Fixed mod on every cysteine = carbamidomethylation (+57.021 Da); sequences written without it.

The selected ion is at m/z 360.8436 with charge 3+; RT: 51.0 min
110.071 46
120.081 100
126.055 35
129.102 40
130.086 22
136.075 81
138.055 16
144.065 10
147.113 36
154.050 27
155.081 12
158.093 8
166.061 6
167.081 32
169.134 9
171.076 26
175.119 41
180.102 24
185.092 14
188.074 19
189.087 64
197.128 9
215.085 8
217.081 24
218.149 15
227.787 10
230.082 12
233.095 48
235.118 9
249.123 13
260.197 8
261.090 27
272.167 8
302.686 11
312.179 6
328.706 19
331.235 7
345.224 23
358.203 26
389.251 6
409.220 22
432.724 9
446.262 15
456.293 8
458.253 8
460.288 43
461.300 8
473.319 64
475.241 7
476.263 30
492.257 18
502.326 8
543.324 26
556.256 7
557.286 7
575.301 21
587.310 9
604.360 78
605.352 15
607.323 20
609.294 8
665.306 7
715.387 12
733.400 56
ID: SEMEMGLRK (99%)
Formula: C43H77N13O15S2 | Calculated monoisotopic mass: 1079.5104 Da | Precursor error: -1.3 ppm | Share of listed intensity explained: 31% | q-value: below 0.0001 | Precursor neutral mass: 1079.509 Da | Stretches of unproven order: S1-E2, G6-R8
Assigned peaks:
147.11,y1
473.32,y4
604.36,y5
302.69,y5²⁺
733.40,y6
432.72,y7²⁺
217.08,b2
129.10,y1-H2O
130.09,y1-NH3
456.29,y4-NH3
715.39,y6-H2O
358.20,y6-H2O²⁺
189.09,a2
458.25,MGLR internal

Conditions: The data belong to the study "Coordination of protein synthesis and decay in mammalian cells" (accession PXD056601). Species of origin: Mus musculus. Cleaved with trypsin. Fragmentation by HCD; spectra measured on Orbitrap Exploris 480.